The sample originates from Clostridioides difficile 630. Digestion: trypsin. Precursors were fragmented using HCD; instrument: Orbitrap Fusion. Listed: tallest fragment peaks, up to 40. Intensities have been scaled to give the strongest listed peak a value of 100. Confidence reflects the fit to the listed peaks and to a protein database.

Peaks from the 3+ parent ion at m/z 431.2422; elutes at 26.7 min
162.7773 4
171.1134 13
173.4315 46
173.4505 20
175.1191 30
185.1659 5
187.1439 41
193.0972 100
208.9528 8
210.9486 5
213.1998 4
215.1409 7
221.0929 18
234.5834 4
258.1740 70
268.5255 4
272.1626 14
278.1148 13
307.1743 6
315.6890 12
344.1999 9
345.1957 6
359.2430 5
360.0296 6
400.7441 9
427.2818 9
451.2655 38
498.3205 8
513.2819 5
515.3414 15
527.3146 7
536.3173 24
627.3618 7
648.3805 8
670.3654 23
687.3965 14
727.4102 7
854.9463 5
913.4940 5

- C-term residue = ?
  R, that is, arginine.

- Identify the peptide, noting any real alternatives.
  GYGITIGN(deam)ALRR
Reliability: 99%

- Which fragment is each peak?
  a2+	193.0972
y4++	258.1740
int(IT-CO)	187.1439
y8++	451.2655
y1+	175.1191
y10++	536.3173
y6-NH3+	670.3654
b2+	221.0929
y4+	515.3414
y6+	687.3965
int(GIT)	272.1626
int(GI)	171.1134
b3+	278.1148
y5++	315.6890
y7++	400.7441
y3-NH3+	427.2818
y6++	344.1999
y4-NH3+	498.3205
y10-H2O++	527.3146
int(IT)	215.1409
y5-NH3++	307.1743

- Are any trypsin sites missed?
  1, after R11.

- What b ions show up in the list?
  b2 and b3.